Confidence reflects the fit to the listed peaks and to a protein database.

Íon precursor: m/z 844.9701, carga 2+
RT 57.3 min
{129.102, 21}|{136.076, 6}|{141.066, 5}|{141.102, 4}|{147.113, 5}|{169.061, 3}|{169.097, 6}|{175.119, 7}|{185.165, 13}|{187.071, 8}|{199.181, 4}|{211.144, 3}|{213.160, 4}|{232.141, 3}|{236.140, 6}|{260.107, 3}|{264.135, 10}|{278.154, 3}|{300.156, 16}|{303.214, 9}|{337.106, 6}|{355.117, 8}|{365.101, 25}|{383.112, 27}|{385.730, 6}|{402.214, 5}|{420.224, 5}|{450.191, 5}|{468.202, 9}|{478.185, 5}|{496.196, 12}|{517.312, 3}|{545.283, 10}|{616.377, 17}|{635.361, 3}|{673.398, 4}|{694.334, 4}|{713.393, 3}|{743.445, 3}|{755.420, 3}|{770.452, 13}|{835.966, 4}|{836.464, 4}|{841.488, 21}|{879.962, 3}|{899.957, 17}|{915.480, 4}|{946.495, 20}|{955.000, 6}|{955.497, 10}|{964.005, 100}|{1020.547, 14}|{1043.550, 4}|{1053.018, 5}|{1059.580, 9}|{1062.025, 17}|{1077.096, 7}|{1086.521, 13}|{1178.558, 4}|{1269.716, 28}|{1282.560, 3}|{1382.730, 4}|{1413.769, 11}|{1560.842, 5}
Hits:
1) KFGSPLITNDGVTIAR - probable, 90%
Mods: none
Theoretical neutral mass: 1687.9257 Da
Bond coverage: 7 of 15
Protein match: Chaperonin GroEL (groL, A0A857DKG4)
Residues: 42-57
Species: Dehalobacter restrictus
Order not shown by the fragments: G3-S4, P5-L6, T8-D10, G11-A15
Interpreted peaks: y1 +R at 175.12; y6 at 616.38; y9 +TND at 946.50; y10 +I at 1059.58; y12 +PL at 1269.72; y12^2 at 635.36; y14 +GS at 1413.77; y15 +F at 1560.84; b4 at 420.22; b7 +PLI at 743.45; y7-H2O at 713.39; b4-H2O at 402.21; p-H2O^2 at 835.97; p-NH3^2 at 836.46

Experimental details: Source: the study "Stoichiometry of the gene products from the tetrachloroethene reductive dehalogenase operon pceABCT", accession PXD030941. The analysed material came from Dehalobacter restrictus. The digesting enzyme was trypsin. Instrument: Orbitrap Exploris 480 (fragmentation by HCD).